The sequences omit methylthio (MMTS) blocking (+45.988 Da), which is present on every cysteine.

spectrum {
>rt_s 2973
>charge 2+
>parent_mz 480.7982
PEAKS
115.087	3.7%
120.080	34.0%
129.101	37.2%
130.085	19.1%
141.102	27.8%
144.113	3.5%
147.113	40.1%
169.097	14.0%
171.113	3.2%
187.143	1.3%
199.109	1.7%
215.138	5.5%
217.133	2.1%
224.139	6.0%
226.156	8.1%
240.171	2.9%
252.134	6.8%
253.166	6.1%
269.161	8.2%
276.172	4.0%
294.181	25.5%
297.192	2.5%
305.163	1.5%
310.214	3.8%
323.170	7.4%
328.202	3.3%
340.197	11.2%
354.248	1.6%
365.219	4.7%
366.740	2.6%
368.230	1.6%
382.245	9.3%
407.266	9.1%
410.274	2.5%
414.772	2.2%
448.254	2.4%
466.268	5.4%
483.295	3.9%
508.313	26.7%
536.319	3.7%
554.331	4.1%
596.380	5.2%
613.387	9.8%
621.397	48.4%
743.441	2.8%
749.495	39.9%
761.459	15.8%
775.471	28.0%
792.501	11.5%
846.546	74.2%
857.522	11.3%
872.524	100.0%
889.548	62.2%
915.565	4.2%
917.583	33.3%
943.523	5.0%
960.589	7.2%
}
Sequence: APK[Carbamyl]ITLFK
Est. probability: 45%
Other candidates: APK[Carbamyl]LTLFK, 45%
Ion assignments (first sequence): [(147.113, "y1"), (294.181, "y2"), (407.266, "y3"), (508.313, "y4"), (621.397, "y5"), (792.501, "y6"), (889.548, "y7"), (169.097, "b2"), (340.197, "b3"), (554.331, "b5"), (129.101, "y1-H2O"), (130.085, "y1-NH3"), (276.172, "y2-H2O"), (775.471, "y6-NH3"), (872.524, "y7-NH3"), (323.170, "b3-NH3"), (536.319, "b5-H2O"), (141.102, "a2"), (960.589, "prec"), (187.143, "internal IT-CO"), (215.138, "internal IT"), (269.161, "internal PK[Carbamyl]"), (382.245, "internal PK[Carbamyl]I"), (483.295, "internal PK[Carbamyl]IT"), (596.380, "internal PK[Carbamyl]ITL"), (743.441, "internal PK[Carbamyl]ITLF"), (120.080, "imm(F)")]

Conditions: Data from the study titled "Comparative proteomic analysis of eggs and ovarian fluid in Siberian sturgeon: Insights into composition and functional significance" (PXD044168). Sample from Acipenser baerii. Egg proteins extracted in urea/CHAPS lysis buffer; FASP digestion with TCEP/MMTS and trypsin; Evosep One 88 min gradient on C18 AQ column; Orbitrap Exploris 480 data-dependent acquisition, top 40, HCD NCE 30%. The protease used was trypsin. Which instrument? Orbitrap Exploris 480.